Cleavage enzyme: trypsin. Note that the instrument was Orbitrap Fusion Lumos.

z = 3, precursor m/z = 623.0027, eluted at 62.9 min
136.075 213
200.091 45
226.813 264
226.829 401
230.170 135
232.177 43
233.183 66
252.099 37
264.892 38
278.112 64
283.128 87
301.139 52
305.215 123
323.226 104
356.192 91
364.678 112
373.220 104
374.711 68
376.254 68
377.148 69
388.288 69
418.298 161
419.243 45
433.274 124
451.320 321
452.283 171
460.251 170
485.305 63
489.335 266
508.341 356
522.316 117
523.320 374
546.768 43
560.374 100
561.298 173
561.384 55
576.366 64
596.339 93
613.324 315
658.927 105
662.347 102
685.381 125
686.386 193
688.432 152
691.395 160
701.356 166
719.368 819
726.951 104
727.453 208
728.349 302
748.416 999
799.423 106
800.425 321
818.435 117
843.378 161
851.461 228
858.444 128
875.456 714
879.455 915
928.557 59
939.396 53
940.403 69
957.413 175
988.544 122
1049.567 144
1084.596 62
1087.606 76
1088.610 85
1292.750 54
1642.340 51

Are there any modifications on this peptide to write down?
Yes, this peptide carries a TMTpro tag on the N-terminus.

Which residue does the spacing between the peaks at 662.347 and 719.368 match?
The spacing comes out at 57.021. That corresponds to glycine (G), residue mass 57.021.

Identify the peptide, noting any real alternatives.
[+304.2071]-LASDGMIGVGTTSPTR
Probability: 0.99
Competing matches: none found

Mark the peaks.
- 305.215: tag ion
- 356.192: y3-NH3
- 373.220: y3
- 418.298: b1
- 460.251: y4
- 489.335: b2
- 561.298: y5
- 576.366: b3
- 662.347: y6
- 691.395: b4
- 701.356: y7-H2O
- 719.368: y7
- 748.416: b5
- 800.425: y8-H2O
- 818.435: y8
- 851.461: a6
- 875.456: y9
- 879.455: b6
- 988.544: y10
- 1049.567: b8